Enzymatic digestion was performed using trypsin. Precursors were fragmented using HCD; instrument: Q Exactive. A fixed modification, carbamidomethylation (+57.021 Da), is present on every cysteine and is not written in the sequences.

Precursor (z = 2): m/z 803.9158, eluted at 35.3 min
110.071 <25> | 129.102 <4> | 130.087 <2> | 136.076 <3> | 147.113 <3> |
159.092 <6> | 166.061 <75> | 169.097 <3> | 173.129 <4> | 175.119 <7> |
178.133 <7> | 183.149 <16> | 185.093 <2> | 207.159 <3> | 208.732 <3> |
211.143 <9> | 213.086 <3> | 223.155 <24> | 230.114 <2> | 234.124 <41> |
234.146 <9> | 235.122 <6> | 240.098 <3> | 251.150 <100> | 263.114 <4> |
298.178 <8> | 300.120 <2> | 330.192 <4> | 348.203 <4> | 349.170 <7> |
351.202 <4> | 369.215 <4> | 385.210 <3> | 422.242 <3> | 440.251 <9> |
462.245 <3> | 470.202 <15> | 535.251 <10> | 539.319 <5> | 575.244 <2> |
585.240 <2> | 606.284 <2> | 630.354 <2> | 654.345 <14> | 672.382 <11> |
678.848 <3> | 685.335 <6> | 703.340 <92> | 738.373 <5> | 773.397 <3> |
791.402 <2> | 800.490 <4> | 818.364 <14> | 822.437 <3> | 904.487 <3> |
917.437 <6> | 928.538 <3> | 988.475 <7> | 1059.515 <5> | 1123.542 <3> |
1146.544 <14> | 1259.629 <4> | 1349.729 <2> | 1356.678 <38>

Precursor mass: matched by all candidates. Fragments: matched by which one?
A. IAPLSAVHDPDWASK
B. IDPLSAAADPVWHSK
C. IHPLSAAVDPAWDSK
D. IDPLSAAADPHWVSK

C
The number of matched b and y ions is 6 for A, 2 for B, 17 for C and 2 for D.

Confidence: 99%
Peak assignments: 110.071 (imm(H)), 129.102 (y1-H2O), 130.087 (y1-NH3), 147.113 (y1), 159.092 (imm(W)), 169.097 (internal PA), 183.149 (internal PL-CO), 185.093 (internal DP-CO), 211.143 (internal PL), 213.086 (internal DP), 223.155 (a2), 230.114 (internal SAA), 234.146 (y2), 251.150 (b2), 298.178 (internal PLS), 330.192 (b3-H2O), 348.203 (b3), 349.170 (y3), 369.215 (internal PLSA), 440.251 (internal PLSAA), 470.202 (internal DPAW), 535.251 (y4), 539.319 (internal PLSAAV), 606.284 (y5), 672.382 (b7-H2O), 678.848 (y13++), 685.335 (y6-H2O), 703.340 (y6), 738.373 (y14-H2O++), 818.364 (y7), 904.487 (b9), 917.437 (y8), 988.475 (y9), 1059.515 (y10), 1146.544 (y11), 1259.629 (y12), 1356.678 (y13)